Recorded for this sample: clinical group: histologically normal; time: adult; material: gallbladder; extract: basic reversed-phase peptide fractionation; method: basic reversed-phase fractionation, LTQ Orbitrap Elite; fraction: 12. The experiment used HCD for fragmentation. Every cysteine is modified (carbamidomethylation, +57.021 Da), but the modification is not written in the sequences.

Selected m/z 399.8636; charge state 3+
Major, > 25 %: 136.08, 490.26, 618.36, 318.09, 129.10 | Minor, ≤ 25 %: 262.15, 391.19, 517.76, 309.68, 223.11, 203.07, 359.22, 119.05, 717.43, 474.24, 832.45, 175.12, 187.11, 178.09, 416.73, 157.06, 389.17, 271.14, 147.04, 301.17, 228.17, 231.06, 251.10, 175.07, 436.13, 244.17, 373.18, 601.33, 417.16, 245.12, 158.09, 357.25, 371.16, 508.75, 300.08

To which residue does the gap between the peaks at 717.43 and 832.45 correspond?
Gap of 115.02 observed, consistent with residue mass 115.03 for aspartate (D).

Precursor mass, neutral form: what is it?
The calculation (m/z − 1.00728) × 3 returns 1196.569 Da.

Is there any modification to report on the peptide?
No.

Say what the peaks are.
imm Y 136.08
y1-NH3 158.09
SD-CO internal 175.07
y1 175.12
SD internal 203.07
a2 223.11
VK internal 228.17
DD internal 231.06
y2-NH3 245.12
b2 251.10
y2 262.15
SDD-H2O internal 300.08
y5-NH3^2+ 301.17
y5^2+ 309.68
SDD internal 318.09
y6^2+ 359.22
y3-H2O 373.18
y3 391.19
y7^2+ 416.73
SDDV internal 417.16
y8^2+ 474.24
y4 490.26
y9-H2O^2+ 508.75
y9^2+ 517.76
y5-NH3 601.33
y5 618.36
y6 717.43
y7 832.45

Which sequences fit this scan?
YSDDVKVESR, high, 99%

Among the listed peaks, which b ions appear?
b2.